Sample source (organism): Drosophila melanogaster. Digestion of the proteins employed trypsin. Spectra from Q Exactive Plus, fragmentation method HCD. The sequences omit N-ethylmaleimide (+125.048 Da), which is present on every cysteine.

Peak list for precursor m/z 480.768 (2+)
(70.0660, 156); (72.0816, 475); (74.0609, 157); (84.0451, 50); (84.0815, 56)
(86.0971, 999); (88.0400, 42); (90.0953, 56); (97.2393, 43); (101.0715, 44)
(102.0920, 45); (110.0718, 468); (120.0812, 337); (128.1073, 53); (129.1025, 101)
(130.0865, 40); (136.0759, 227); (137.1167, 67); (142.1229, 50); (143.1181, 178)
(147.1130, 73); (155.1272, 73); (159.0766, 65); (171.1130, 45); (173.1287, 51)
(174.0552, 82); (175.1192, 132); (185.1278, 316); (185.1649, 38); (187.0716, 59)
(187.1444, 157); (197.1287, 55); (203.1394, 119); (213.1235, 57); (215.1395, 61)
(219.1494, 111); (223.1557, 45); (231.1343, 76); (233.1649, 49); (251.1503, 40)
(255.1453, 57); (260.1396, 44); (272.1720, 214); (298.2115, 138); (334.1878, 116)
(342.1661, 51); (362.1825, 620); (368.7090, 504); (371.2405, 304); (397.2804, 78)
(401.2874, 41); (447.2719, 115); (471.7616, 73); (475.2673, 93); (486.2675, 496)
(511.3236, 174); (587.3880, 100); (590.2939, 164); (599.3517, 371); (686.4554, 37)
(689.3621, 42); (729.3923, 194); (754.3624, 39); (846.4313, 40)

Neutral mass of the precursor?
With 1.00728 as the proton mass, (m/z − 1.00728) × 2 = 959.521 Da.

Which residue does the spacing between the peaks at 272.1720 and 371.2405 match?
Between the peaks lies a gap of 99.0685, matching valine (V), for which the residue mass is 99.0684.

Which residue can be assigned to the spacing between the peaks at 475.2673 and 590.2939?
Here the gap is 115.0266, a match for aspartate (D) with its residue mass of 115.0269.

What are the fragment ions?
86.10,imm(L/I)
362.18,b3
368.71,y6++
486.27,y4
72.08,imm(V)
110.07,imm(H)
599.35,y5
371.24,y3
272.17,y2
590.29,b5
70.07,imm(P)
175.12,y1
334.19,a3
447.27,a4
475.27,b4
471.76,parent-H2O++
255.15,y2-NH3
197.13,a2
84.05,a1
223.16,int IH-CO
101.07,imm(Q)
88.04,imm(D)
689.36,b6
251.15,int IH

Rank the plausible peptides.
* (pyro)-QIHIDVPR, 0.99

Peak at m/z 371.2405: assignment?
m/z 371.2405 is identified as y3, representing the last 3 residues (VPR), charge 1+.

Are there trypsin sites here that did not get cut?
There are none.